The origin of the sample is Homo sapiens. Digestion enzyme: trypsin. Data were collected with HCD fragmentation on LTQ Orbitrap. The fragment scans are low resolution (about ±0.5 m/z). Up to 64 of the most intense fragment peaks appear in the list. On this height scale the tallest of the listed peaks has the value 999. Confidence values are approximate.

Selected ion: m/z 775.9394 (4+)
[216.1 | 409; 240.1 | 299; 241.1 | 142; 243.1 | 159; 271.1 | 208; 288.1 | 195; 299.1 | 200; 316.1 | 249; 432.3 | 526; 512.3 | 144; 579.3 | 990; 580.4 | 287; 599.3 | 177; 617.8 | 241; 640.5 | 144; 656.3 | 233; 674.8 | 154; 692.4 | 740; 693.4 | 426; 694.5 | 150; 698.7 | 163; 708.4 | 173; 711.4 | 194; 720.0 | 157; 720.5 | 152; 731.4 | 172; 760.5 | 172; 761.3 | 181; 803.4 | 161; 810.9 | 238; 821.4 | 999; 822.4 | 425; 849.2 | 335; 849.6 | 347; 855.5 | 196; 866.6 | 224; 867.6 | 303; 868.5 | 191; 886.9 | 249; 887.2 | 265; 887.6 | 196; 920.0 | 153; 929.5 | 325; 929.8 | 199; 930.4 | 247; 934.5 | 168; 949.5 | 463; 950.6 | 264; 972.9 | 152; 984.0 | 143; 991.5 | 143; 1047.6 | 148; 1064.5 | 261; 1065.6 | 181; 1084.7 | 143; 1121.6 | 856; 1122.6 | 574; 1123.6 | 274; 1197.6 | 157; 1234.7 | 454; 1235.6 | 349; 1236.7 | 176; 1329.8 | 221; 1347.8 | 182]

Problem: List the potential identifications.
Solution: WEKLDNFINRPVKLIIGDKEIFGISR
Confidence: very high

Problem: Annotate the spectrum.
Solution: 821.4 y7 | 579.3 y5 | 1121.6 y10 | 692.4 y6 | 1122.6 y10 13C | 432.3 y4 | 949.5 y8 | 1234.7 y11 | 693.4 y6 13C | 822.4 y7 13C | 1235.6 y11 13C | 849.2 y22^3 | 929.5 y24^3 | 580.4 y5 13C | 950.6 y8 13C | 1064.5 y9 | 316.1 b2 | 617.8 y11^2 | 288.1 a2 | 1347.8 y12 | 1065.6 y9 13C | 731.4 y13^2 | 934.5 b15^2 | 803.4 y7-H2O | 1047.6 y9-NH3 | 1084.7 y19^2

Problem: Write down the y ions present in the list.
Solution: y4, y5, y6, y7, y8, y9, y10, y11, y12, y13, y19, y22 and y24.

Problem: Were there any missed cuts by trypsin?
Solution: 3 altogether: after K3, K13 and K19.